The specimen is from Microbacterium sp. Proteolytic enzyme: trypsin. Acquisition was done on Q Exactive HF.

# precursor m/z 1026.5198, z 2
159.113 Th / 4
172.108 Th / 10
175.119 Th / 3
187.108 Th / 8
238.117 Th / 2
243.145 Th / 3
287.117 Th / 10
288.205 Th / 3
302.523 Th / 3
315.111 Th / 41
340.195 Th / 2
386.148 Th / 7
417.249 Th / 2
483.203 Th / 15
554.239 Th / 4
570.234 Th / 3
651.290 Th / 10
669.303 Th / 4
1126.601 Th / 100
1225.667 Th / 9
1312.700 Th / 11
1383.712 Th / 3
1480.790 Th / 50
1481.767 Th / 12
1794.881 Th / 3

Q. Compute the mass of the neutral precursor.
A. Using (m/z − 1.00728) × 2, the mass is 2051.025 Da.

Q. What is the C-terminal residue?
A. Arginine, written R.

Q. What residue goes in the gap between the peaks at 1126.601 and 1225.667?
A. Observed 99.066, residue mass 99.068, matched to valine (V).

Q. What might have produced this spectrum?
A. SVAPGC(cam)PASVPGGLQAWELR
Reliability: very strong

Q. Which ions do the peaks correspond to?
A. a2 at 159.113; y1 at 175.119; b2 at 187.108; y2 at 288.205; internal PGC(cam) at 315.111; internal APGC(cam) at 386.148; y3 at 417.249; internal PGC(cam)PA at 483.203; b6-H2O at 554.239; internal PGC(cam)PAS at 570.234; b7-H2O at 651.290; b7 at 669.303; y10 at 1126.601; y11 at 1225.667; y12 at 1312.700; y14 at 1480.790; y17 at 1794.881

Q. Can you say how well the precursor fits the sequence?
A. Calc. m/z 1026.5202, error -0.4 ppm.

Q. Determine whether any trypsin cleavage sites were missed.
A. No site was missed.

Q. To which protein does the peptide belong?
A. Agmatinase family protein (NMQ05_13350, A0ACD4B433, Microbacterium maritypicum), residues 241 to 260 (other genes whose proteins hold it: 3).